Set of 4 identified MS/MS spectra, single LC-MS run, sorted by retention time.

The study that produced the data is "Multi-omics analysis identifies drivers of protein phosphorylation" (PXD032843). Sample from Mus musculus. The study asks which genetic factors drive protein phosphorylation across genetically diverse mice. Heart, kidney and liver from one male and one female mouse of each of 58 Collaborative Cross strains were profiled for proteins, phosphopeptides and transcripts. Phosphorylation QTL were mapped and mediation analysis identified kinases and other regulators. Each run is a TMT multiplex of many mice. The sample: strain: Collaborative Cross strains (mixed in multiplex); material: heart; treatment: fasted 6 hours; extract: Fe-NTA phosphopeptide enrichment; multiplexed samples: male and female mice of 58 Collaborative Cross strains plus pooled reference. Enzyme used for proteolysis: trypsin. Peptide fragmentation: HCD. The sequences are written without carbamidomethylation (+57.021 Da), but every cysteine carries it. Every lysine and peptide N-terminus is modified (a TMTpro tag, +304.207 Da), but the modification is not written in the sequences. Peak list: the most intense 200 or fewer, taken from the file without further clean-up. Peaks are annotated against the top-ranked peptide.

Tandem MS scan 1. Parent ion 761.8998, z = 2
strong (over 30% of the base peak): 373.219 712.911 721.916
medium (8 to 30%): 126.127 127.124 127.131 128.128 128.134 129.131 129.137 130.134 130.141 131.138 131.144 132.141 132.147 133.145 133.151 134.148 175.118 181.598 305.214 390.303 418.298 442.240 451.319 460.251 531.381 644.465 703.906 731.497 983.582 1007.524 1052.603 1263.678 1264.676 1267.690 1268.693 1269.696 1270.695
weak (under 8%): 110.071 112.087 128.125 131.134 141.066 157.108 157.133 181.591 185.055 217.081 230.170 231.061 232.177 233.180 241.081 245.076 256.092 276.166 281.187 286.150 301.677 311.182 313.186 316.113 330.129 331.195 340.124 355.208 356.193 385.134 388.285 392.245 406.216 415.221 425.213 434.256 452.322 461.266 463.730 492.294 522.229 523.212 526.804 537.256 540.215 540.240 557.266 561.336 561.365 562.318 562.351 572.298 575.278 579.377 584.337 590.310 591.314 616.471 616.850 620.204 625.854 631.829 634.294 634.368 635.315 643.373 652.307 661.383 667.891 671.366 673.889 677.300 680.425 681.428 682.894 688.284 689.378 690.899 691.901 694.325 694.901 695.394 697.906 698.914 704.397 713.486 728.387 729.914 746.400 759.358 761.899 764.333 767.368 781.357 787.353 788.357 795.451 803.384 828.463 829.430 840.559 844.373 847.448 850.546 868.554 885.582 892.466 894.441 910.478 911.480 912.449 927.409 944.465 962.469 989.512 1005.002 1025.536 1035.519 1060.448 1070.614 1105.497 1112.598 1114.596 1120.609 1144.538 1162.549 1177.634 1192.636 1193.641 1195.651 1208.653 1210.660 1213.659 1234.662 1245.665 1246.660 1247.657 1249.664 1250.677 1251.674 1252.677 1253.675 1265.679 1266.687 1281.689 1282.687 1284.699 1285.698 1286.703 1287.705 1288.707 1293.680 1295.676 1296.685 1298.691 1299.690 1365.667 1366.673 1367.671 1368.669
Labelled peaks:
110.071: Imm-H
112.087: Imm-R-NH3
126.127: reporter ion
127.124: reporter ion
127.131: reporter ion
128.125: reporter ion
128.128: reporter ion
128.134: reporter ion
129.131: reporter ion
129.137: reporter ion
130.134: reporter ion
130.141: reporter ion
131.134: reporter ion
131.138: reporter ion
131.144: reporter ion
132.141: reporter ion
132.147: reporter ion
133.145: reporter ion
133.151: reporter ion
134.148: reporter ion
157.108: y1-H2O
175.118: y1
276.166: y2
305.214: whole tag
340.124: internal-SHD
355.208: y3-H2O
356.193: y3-NH3
373.219: y3
390.303: a1
418.298: b1
442.240: y4-H3PO4
492.294: b6++
526.804: b7-H3PO4++
531.381: b2
540.215: y4
557.266: y5-H3PO4
616.471: a3
625.854: b9-H3PO4++
644.465: b3
694.325: y6-H3PO4
712.911: prec-H3PO4++
713.486: b4-H2O
731.497: b4
761.899: prec++
781.357: y7-H3PO4
840.559: a5
850.546: b5-H2O
868.554: b5
894.441: y8-H3PO4
983.582: b6
1007.524: y9-H3PO4
1052.603: b7-H3PO4
1105.497: y9
Best candidate: ILLSHDS[Phospho]PTR, near certain, 99%
Order taken from the database: none

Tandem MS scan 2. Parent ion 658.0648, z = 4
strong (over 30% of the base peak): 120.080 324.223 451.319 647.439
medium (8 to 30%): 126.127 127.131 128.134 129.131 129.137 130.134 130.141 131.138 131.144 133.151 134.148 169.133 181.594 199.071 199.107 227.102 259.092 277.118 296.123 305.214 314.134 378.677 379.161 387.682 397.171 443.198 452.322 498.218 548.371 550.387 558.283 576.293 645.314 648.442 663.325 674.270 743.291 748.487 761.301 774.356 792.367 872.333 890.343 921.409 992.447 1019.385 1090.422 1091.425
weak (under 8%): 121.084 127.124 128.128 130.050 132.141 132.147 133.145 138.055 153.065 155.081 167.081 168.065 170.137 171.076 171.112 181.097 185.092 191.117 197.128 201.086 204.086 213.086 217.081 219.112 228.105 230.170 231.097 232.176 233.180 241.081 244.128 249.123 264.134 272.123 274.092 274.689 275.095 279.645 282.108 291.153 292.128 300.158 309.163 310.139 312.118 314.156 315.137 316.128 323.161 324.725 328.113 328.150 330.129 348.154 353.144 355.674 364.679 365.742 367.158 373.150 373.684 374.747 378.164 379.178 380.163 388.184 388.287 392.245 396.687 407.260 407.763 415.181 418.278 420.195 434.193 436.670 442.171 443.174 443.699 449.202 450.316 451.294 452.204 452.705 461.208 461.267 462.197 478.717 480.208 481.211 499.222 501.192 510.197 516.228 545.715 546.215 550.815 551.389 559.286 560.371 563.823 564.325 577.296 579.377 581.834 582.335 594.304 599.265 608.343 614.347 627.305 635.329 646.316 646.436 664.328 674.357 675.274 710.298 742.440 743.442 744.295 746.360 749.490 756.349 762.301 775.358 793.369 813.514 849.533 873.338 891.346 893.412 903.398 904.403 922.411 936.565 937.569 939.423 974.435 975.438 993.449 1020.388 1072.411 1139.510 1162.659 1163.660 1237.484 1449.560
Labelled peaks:
120.080: Imm-F
121.084: Imm-F iso1
126.127: reporter ion
127.124: reporter ion
127.131: reporter ion
128.128: reporter ion
128.134: reporter ion
129.131: reporter ion
129.137: reporter ion
130.134: reporter ion
130.141: reporter ion
131.138: reporter ion
131.144: reporter ion
132.141: reporter ion
132.147: reporter ion
133.145: reporter ion
133.151: reporter ion
134.148: reporter ion
169.133: internal-PV-CO
170.137: internal-PV-CO iso1
171.112: internal-TP-CO
181.097: internal-TP-H2O
191.117: internal-AF-CO
197.128: internal-PV
199.071: internal-SE-H2O
199.107: internal-TP
201.086: internal-EA
213.086: internal-ET-H2O
217.081: internal-SE
219.112: internal-AF
227.102: internal-PE
228.105: internal-PE iso1
231.097: internal-ET
241.081: internal-EE-H2O
249.123: internal-FE-CO
259.092: internal-EE
277.118: internal-FE
296.123: internal-PES-H2O
305.214: whole tag
310.139: internal-ETP-H2O
312.118: internal-EEA-H2O
314.134: internal-PES
315.137: internal-PES iso1
324.223: y3++
324.725: y3++ iso1
328.150: internal-ETP
330.129: internal-EEA
348.154: internal-EAF
365.742: y4-H2O++
374.747: y4++
378.164: internal-FET
392.245: b1
415.181: internal-TPES
449.202: internal-AFET
451.319: y1
452.322: y1 iso1
461.267: b2-H3PO4
516.228: internal-PESTT
550.387: y2
551.389: y2 iso1
576.293: b3-H3PO4
577.296: b3-H3PO4 iso1
581.834: y8++
582.335: y8++ iso1
647.439: y3
648.442: y3 iso1
663.325: b4-H3PO4
664.328: b4-H3PO4 iso1
674.270: b3
675.274: b3 iso1
743.291: b4-H2O
744.295: b4-H2O iso1
748.487: y4
749.490: y4 iso1
761.301: b4
762.301: b4 iso1
792.367: b5-H3PO4
793.369: b5-H3PO4 iso1
849.533: y5
872.333: b5-H2O
873.338: b5-H2O iso1
890.343: b5
891.346: b5 iso1
921.409: b6-H3PO4
922.411: b6-H3PO4 iso1
936.565: y6
937.569: y6 iso1
992.447: b7-H3PO4
993.449: b7-H3PO4 iso1
1019.385: b6
1020.388: b6 iso1
1072.411: b7-H2O
1090.422: b7
1091.425: b7 iso1
1139.510: b8-H3PO4
1162.659: y8
1163.660: y8 iso1
1237.484: b8
1449.560: b10-H2O
Best candidate: SS[Phospho]DSEEAFETPESTTPVK, near certain, 98%
Order taken from the database: S2-D3, E9-T10, P11-E12

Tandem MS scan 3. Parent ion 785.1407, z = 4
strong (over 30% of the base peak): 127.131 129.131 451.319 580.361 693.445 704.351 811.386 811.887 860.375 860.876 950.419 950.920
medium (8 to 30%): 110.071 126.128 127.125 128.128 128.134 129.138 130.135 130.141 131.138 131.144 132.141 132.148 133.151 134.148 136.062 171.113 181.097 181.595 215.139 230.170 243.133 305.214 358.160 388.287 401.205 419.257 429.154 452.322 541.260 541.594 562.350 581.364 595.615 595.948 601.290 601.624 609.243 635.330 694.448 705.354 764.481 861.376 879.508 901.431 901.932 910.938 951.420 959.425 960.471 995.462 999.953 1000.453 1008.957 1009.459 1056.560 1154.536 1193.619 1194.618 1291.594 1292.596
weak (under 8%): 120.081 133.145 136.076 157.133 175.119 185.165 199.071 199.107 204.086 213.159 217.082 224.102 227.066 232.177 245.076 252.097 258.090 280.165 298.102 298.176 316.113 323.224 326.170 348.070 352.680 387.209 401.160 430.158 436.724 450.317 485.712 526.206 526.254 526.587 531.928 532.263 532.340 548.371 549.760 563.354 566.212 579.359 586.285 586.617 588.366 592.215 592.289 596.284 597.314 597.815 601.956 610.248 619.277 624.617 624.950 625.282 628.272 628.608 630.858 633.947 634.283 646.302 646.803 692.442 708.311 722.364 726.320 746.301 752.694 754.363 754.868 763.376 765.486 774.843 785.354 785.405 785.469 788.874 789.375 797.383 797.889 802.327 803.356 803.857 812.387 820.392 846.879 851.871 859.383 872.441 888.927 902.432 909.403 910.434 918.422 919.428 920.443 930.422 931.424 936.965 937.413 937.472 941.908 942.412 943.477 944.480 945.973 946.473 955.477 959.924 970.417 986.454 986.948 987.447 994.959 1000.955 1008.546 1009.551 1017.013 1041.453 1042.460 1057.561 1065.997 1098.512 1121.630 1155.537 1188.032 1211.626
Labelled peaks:
110.071: Imm-H
126.128: reporter ion
127.125: reporter ion
127.131: reporter ion
128.128: reporter ion
128.134: reporter ion
129.131: reporter ion
129.138: reporter ion
130.135: reporter ion
130.141: reporter ion
131.138: reporter ion
131.144: reporter ion
132.141: reporter ion
132.148: reporter ion
133.145: reporter ion
133.151: reporter ion
134.148: reporter ion
171.113: internal-PT-CO
181.097: internal-PT-H2O
185.165: internal-VI-CO
199.071: internal-SE-H2O
199.107: internal-PT
213.159: internal-VI
215.139: internal-IE-CO
217.082: internal-SE
227.066: internal-ED-H2O
243.133: internal-IE
245.076: internal-ED
258.090: internal-PC
280.165: internal-PTV-H2O
298.102: internal-EDA-H2O
298.176: internal-PTV
305.214: whole tag
316.113: internal-EDA
358.160: internal-IED
419.257: b1
429.154: internal-PCGN
430.158: internal-PCGN iso1
451.319: y1
452.322: y1 iso1
526.206: internal-PCGNP
562.350: y2-H2O
563.354: y2-H2O iso1
580.361: y2
581.364: y2 iso1
597.314: b9-H3PO4++
597.815: b9-H3PO4++ iso1
635.330: b3
646.302: b9++
646.803: b9++ iso1
693.445: y3
694.448: y3 iso1
704.351: b4-H3PO4
705.354: b4-H3PO4 iso1
754.363: b12-H3PO4++
754.868: b12-H3PO4++ iso1
764.481: y4
765.486: y4 iso1
774.843: b11++
802.327: b4
803.356: b12++
803.857: b12++ iso1
811.386: b13-H3PO4++
811.887: b13-H3PO4++ iso1
812.387: b13-H3PO4++ iso2
860.375: b13++
860.876: b13++ iso1
861.376: b13++ iso2
872.441: b6-H3PO4
879.508: y5
910.434: b15-H3PO4++
910.938: b15-H3PO4++ iso1
943.477: b7-H3PO4
944.480: b7-H3PO4 iso1
950.419: b15-H2O++
950.920: b15-H2O++ iso1
951.420: b15-H2O++ iso2
959.425: b15++
959.924: b15++ iso1
970.417: b6
999.953: b16-H2O++
1000.453: b16-NH3++
1000.955: b16-NH3++ iso1
1008.546: y6
1008.957: b16++
1009.459: b16++ iso1
1009.551: y6 iso1
1041.453: b7
1042.460: b7 iso1
1056.560: b8-H3PO4
1057.561: b8-H3PO4 iso1
1121.630: y7
1154.536: b8
1155.537: b8 iso1
1193.619: b9-H3PO4
1194.618: b9-H3PO4 iso1
1291.594: b9
1292.596: b9 iso1
Best candidate: NSES[Phospho]PAAIHPCGNPTVIEDALEK, near certain, 98%
Order taken from the database: S2-E3, P5-A6, P10-C11, P14-T15

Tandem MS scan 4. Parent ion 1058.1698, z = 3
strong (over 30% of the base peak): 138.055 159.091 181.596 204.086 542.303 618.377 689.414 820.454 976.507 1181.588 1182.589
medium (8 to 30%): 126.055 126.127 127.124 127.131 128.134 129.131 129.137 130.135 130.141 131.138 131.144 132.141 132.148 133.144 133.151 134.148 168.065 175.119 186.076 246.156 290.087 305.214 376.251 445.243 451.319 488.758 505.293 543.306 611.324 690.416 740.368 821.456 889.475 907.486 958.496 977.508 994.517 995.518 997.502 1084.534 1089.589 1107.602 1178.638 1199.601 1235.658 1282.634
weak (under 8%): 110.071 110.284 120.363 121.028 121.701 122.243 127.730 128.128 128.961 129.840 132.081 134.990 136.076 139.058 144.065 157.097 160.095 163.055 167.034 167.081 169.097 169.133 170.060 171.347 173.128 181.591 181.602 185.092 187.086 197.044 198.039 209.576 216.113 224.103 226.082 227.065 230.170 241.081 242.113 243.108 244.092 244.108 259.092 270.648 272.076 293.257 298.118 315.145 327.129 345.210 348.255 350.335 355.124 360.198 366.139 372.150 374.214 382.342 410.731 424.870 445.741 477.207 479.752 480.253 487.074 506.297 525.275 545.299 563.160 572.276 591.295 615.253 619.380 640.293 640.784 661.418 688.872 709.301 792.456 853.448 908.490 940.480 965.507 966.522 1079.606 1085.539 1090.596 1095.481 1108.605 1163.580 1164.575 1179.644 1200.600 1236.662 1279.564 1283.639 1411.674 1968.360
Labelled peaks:
126.127: reporter ion
127.124: reporter ion
127.131: reporter ion
128.128: reporter ion
128.134: reporter ion
129.131: reporter ion
129.137: reporter ion
130.135: reporter ion
130.141: reporter ion
131.138: reporter ion
131.144: reporter ion
132.141: reporter ion
132.148: reporter ion
133.144: reporter ion
133.151: reporter ion
134.148: reporter ion
157.097: internal-PS-CO
159.091: Imm-W
160.095: Imm-W iso1
167.081: internal-PS-H2O
169.097: internal-PA
175.119: y1
185.092: internal-PS
216.113: internal-GW-CO
224.103: internal-PSG-H2O
226.082: internal-NE-H2O
242.113: internal-PSG
243.108: internal-QN
244.092: internal-NE
244.108: internal-GW
246.156: y2
305.214: whole tag
315.145: internal-WQ
348.255: a1
372.150: internal-QNE
374.214: y3
376.251: b1
505.293: b2
506.297: b2 iso1
525.275: y5-NH3
542.303: y5
543.306: y5 iso1
591.295: y12-H3PO4++
611.324: y6-H3PO4
618.377: b3
619.380: b3 iso1
640.293: y12++
661.418: a4
689.414: b4
690.416: b4 iso1
709.301: y6
740.368: y7-H3PO4
792.456: a5
820.454: b5
821.456: b5 iso1
853.448: y8-H3PO4
889.475: b6-H2O
907.486: b6
908.490: b6 iso1
940.480: y9-H3PO4
966.522: a7
976.507: b7-H2O
977.508: b7-H2O iso1
994.517: b7
995.518: b7 iso1
997.502: y10-H3PO4
1079.606: a8
1084.534: y11-H3PO4
1085.539: y11-H3PO4 iso1
1089.589: b8-H2O
1090.596: b8-H2O iso1
1095.481: y10
1107.602: b8
1108.605: b8 iso1
1178.638: b9
1179.644: b9 iso1
1181.588: y12-H3PO4
1182.589: y12-H3PO4 iso1
1235.658: b10
1236.662: b10 iso1
1279.564: y12
1282.634: y13-H3PO4
1283.639: y13-H3PO4 iso1
1411.674: y14-H3PO4
Best candidate: AELAMSSLAGWQNETPSGSLES[Phospho]PAQAR, near certain, 99%
Order taken from the database: W11-T15, P16-S17, G18-E21, P23-A24